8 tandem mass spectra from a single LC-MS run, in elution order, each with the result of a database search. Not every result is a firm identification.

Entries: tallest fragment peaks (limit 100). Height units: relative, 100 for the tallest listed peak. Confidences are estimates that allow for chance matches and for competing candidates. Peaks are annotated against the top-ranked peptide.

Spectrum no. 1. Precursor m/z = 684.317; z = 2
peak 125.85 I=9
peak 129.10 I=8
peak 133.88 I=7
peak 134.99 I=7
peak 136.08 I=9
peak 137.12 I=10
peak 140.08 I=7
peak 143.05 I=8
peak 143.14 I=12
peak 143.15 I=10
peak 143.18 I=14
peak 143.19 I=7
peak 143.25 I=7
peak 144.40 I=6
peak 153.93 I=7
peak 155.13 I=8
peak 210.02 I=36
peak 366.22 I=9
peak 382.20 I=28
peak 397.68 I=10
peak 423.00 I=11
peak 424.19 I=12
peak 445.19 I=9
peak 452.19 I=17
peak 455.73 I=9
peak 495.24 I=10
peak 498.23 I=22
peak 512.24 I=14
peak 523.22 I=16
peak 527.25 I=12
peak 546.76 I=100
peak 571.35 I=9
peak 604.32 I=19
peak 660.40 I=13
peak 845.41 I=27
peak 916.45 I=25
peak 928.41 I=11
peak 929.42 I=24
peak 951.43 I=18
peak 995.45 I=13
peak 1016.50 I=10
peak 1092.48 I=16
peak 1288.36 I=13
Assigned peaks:
| m/z | ion |
|---|---|
| 546.76 | y11-H2O(2+) |
| 845.41 | y8 |
| 916.45 | y9 |
| 951.43 | b11 |
| 452.19 | b5 |
| 523.22 | b6 |
| 424.19 | a5 |
| 527.25 | y10(2+) |
| 137.12 | y1-H2O |
| 155.13 | y1 |
Matches:
- ADAGHAGVSANMMK[Label:13C(6)15N(2)] (confidence 80%)
- other (confidence 20%)
Observed mass: 1366.619 Da

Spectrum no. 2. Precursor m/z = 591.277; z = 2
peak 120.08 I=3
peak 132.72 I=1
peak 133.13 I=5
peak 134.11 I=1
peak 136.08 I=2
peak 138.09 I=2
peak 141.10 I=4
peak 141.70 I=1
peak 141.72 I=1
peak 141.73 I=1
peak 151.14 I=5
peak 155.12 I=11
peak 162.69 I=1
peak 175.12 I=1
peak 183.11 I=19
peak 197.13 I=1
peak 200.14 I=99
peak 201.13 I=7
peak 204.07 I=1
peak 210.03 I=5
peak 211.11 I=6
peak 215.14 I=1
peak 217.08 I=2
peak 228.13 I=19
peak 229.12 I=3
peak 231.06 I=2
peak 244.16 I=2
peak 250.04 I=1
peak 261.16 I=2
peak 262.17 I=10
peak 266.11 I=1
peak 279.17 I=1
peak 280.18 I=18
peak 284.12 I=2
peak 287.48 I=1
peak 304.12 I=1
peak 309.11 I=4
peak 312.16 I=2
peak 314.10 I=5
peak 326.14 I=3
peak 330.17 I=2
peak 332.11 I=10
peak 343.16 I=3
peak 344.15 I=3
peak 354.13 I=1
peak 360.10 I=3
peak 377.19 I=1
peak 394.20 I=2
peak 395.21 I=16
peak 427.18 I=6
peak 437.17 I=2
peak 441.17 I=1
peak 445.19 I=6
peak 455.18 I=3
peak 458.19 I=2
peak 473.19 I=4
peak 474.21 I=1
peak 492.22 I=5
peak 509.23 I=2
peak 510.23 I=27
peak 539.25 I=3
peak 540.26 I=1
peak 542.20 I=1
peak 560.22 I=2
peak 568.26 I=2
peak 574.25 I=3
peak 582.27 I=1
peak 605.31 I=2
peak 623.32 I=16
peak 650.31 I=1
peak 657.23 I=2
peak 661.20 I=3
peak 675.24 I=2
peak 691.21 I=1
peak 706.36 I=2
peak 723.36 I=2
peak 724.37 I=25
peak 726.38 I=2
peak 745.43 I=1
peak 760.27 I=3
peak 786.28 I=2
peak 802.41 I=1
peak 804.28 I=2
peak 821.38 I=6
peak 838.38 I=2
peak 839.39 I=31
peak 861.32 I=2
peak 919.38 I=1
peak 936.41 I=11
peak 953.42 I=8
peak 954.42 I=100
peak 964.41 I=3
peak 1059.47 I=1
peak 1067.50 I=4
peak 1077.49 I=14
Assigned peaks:
| m/z | ion |
|---|---|
| 954.42 | y8 |
| 200.14 | a2 |
| 839.39 | y7 |
| 510.23 | y4 |
| 724.37 | y6 |
| 228.13 | b2 |
| 280.18 | y2 |
| 623.32 | y5 |
| 395.21 | y3 |
| 936.41 | y8-H2O |
| 332.11 | internal-DDT |
| 262.17 | y2-H2O |
| 201.13 | internal-LD-CO |
| 821.38 | y7-H2O |
| 445.19 | internal-LDDT |
| 211.11 | b2-NH3 |
| 151.14 | y1 |
| 492.22 | y4-H2O |
| 314.10 | internal-DDT-H2O |
| 133.13 | y1-H2O |
| 473.19 | internal-IDDE |
| 1067.50 | y9 |
| 343.16 | b3 |
| 326.14 | b3-NH3 |
| 344.15 | internal-LDD |
| 360.10 | internal-DDE |
| 229.12 | internal-LD |
| 330.17 | internal-DTI |
| 458.19 | b4 |
| 217.08 | internal-DT |
| 706.36 | y6-H2O |
| 231.06 | internal-DD |
| 605.31 | y5-H2O |
| 312.16 | internal-DTI-H2O |
| 542.20 | b5-NH3 |
| 441.17 | b4-NH3 |
| 377.19 | y3-H2O |
| 215.14 | internal-TI |
| 582.27 | prec-H2O(2+) |
| 134.11 | y1-NH3 |
| 197.13 | internal-TI-H2O |
Matches:
- NLDDTIDDEK[Label:2H(4)] (confidence 99%)
Mods: a SILAC label on K10
Calculated monoisotopic mass: 1180.5397 Da
Bonds covered: 9 of 9
Observed mass: 1180.539 Da

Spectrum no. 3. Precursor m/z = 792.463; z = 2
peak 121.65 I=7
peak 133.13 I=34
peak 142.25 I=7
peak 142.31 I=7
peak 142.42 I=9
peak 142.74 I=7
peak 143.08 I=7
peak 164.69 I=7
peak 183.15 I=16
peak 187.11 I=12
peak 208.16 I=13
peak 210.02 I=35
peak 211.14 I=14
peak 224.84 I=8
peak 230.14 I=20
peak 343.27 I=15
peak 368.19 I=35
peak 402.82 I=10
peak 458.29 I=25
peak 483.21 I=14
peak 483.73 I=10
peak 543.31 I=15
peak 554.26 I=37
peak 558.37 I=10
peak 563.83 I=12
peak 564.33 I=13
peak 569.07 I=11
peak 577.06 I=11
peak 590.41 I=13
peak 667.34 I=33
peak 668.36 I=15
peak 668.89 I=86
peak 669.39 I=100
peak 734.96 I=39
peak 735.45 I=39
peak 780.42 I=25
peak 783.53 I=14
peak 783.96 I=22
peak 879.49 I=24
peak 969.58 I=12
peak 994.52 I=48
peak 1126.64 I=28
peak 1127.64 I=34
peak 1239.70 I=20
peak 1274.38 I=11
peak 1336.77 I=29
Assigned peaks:
| m/z | ion |
|---|---|
| 669.39 | y12(2+) 13C |
| 668.89 | y12(2+) |
| 994.52 | y9 |
| 734.96 | y13(2+) |
| 554.26 | y5 |
| 368.19 | y3 |
| 133.13 | y1-H2O |
| 1127.64 | y10 13C |
| 667.34 | y6 |
| 1336.77 | y12 |
| 1126.64 | y10 |
| 780.42 | y7 |
| 458.29 | b4 |
| 879.49 | y8 |
| 783.96 | prec-NH3(2+) |
| 230.14 | b2-H2O |
| 1239.70 | y11 |
| 183.15 | internal-PL-CO |
| 343.27 | internal-K[Label:2H(4)]PL |
| 483.21 | y4 |
| 211.14 | internal-PL |
| 564.33 | y10(2+) 13C |
| 590.41 | b5 |
| 208.16 | y2 |
| 563.83 | y10(2+) |
Matches:
- DK[Label:2H(4)]PLK[Label:2H(4)]DVIIADC[Carbamidomethyl]GK[Label:2H(4)] (confidence 99%)
Mods: a SILAC label on K2, a SILAC label on K5, carbamidomethylation on C12 and a SILAC label on K14
Calculated monoisotopic mass: 1582.9142 Da
Bonds covered: 12 of 13
Observed mass: 1582.911 Da

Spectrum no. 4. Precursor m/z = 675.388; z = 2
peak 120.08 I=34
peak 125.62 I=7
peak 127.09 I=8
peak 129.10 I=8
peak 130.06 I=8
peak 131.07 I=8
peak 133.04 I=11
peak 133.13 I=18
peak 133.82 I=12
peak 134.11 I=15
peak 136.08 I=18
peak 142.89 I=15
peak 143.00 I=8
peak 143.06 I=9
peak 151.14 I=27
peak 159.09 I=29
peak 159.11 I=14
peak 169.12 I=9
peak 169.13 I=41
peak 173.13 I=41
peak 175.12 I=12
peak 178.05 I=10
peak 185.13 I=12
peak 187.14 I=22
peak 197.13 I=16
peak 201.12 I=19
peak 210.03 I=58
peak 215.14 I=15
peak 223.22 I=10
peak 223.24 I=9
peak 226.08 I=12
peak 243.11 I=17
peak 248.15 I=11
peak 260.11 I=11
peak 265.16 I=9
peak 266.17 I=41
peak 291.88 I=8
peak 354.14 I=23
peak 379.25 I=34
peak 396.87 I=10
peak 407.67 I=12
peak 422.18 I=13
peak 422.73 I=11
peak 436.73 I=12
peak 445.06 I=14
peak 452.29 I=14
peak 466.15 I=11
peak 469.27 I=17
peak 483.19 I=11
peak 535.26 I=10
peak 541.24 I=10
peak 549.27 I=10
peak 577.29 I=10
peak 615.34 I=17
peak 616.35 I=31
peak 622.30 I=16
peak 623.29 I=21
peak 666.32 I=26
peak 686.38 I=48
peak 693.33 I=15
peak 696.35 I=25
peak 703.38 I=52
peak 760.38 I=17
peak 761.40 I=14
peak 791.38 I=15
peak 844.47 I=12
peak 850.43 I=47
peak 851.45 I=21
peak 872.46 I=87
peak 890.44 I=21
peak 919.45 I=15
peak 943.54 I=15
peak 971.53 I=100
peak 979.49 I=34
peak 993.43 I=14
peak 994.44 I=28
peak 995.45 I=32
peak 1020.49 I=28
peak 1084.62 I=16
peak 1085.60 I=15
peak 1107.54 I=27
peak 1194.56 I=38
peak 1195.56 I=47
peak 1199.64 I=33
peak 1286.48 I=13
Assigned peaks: none
Matches: none found
Observed mass: 1348.761 Da

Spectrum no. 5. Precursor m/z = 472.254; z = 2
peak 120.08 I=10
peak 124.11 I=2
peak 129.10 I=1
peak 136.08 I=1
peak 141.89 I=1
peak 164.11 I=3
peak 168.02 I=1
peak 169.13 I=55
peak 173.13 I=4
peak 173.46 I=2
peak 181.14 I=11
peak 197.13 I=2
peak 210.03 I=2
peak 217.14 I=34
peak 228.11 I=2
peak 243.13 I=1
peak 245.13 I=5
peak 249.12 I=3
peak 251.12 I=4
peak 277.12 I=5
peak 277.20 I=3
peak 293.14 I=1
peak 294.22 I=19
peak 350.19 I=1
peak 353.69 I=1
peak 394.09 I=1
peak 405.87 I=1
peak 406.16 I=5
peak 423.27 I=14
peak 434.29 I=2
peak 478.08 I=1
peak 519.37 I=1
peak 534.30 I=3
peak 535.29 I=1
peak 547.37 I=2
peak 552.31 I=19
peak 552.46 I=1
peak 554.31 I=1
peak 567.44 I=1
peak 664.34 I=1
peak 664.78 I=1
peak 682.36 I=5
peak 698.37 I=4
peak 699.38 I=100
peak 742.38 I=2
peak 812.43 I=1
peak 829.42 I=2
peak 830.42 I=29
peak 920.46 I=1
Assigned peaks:
| m/z | ion |
|---|---|
| 699.38 | y5 |
| 217.14 | a2 |
| 830.42 | y6 |
| 552.31 | y4 |
| 294.22 | y2 |
| 423.27 | y3 |
| 181.14 | y1 |
| 120.08 | imm. F |
| 406.16 | internal-FEE |
| 245.13 | b2 |
| 682.36 | y5-NH3 |
| 277.12 | internal-FE |
| 249.12 | internal-FE-CO |
| 277.20 | y2-NH3 |
| 164.11 | y1-NH3 |
| 534.30 | y4-H2O |
| 350.19 | y5(2+) |
| 243.13 | internal-EL |
Matches:
- LMFEELR[Label:13C(6)] (confidence 99%)
Mods: a heavy SILAC label on R7
Calculated monoisotopic mass: 942.4940 Da
Bonds covered: 6 of 6
Observed mass: 942.493 Da

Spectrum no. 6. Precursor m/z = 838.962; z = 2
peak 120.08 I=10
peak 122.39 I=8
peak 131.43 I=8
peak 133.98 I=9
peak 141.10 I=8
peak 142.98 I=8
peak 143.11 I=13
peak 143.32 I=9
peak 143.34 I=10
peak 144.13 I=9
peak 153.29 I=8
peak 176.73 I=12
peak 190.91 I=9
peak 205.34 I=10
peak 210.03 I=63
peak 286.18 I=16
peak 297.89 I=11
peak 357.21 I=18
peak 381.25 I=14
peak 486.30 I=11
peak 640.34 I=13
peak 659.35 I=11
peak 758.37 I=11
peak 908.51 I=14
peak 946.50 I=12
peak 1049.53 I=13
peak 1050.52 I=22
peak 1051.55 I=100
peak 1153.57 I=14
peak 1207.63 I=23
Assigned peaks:
| m/z | ion |
|---|---|
| 1051.55 | y9 |
| 1207.63 | y11 |
| 286.18 | b3 |
| 381.25 | b4-H2O |
| 640.34 | y5 |
Matches:
- AITIAGVPQSVTEC[Carbamidomethyl]VK[Label:2H(4)] (confidence 85%)
- other (confidence 15%)
Mods: carbamidomethylation on C14 and a SILAC label on K16
Calculated monoisotopic mass: 1675.9117 Da
Bonds covered: 4 of 15
Observed mass: 1675.909 Da

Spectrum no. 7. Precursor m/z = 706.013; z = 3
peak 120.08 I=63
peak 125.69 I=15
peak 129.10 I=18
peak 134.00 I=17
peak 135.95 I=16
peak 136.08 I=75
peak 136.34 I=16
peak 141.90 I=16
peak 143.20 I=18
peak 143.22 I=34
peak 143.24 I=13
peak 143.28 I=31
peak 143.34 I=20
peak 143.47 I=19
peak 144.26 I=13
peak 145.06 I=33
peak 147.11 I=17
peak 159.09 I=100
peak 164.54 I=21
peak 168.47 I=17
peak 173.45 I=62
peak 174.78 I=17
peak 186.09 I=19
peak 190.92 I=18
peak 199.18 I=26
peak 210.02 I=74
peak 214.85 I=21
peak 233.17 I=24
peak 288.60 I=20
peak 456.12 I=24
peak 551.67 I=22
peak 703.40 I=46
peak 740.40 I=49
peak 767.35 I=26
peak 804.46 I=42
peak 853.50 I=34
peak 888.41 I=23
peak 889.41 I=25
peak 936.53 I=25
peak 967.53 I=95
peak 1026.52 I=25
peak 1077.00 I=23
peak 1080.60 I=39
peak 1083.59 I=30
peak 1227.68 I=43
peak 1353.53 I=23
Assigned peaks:
| m/z | ion |
|---|---|
| 159.09 | imm. W |
| 967.53 | y8 |
| 136.08 | imm. Y |
| 120.08 | imm. F |
| 703.40 | y6 |
| 1227.68 | y10 |
| 804.46 | y7 |
| 1080.60 | y9 |
| 145.06 | b2 |
Matches:
- SGAWDESGVFIYTTSNHIK[Label:2H(4)] (confidence 90%)
Mods: a SILAC label on K19
Calculated monoisotopic mass: 2115.0211 Da
Bonds covered: 6 of 18
Observed mass: 2115.017 Da

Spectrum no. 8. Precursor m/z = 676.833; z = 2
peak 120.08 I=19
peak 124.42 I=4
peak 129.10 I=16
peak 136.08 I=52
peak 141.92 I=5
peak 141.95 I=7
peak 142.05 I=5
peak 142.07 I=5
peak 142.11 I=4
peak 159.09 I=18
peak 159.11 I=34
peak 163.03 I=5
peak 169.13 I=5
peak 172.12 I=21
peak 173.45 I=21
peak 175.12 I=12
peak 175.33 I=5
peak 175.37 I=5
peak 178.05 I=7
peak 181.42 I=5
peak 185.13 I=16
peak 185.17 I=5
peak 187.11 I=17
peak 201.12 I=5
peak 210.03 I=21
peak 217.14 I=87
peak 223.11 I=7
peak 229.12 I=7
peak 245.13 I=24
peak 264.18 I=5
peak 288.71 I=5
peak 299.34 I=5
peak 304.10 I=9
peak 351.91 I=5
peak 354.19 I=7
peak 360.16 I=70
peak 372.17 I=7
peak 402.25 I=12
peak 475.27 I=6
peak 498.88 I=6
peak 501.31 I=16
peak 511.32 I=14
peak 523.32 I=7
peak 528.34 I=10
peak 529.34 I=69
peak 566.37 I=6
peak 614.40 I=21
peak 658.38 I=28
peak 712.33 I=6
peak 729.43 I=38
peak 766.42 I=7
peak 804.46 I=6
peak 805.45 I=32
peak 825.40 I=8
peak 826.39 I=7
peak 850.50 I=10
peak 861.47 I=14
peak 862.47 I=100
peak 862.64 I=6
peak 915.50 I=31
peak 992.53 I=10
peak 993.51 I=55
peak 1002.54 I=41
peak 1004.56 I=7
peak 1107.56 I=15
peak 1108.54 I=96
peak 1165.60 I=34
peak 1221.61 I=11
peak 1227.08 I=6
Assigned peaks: none
Matches: no peptide assigned
Observed mass: 1351.651 Da

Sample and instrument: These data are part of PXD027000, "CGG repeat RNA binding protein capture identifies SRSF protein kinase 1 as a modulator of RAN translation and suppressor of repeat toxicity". Taxon: Homo sapiens. Experimental condition: strain: HEK293T; material: cells; extract: FLAG pull-down of PP7-tagged RNA. The protein sample was treated with trypsin for digestion. Setup: Orbitrap Fusion, HCD.